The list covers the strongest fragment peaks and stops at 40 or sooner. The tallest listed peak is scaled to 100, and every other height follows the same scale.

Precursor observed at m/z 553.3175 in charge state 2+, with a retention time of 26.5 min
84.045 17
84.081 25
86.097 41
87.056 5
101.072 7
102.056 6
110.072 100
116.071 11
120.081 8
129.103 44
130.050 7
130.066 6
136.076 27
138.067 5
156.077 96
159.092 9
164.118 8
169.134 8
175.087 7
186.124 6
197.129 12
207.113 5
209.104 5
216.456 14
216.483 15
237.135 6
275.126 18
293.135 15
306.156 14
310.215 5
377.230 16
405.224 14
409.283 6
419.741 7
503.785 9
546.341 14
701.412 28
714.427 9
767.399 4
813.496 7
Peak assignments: y1+ 156.08; y2+ 293.14; y6+ 701.41; y7++ 419.74; y9++ 503.79; b2+ 197.13; b4+ 405.22; b7+ 714.43; b8+ 813.50; y1-H2O+ 138.07; y2-H2O+ 275.13; a2+ 169.13; a4+ 377.23; internal AH 209.10; internal VH 237.14; internal PAH 306.16; internal PVL 310.22; internal PVLV 409.28; internal PVLVH 546.34; imm(L/I) 86.10; imm(H) 110.07
Match: VPAHPVLVHH 0.99
Modified residues: none | Elemental formula: C52H80N16O11 | Theoretical neutral mass: 1104.6192 Da | Mass error: +1.1 ppm | Intensity explained: 65% | Backbone bonds with an ion: 7 of 9 | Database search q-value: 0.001

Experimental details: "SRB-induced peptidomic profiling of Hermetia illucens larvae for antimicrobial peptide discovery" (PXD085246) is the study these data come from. The sample comes from Hermetia illucens. Sample conditions: material: whole larvae; time: fifth-instar larvae, 24 h after challenge; treatment: untreated control; extract: 8 M urea lysate, ultrafiltration filtrate (peptides). The samples were not digested with a protease. The instrument in this experiment was Q Exactive HF-X; ions were fragmented by HCD.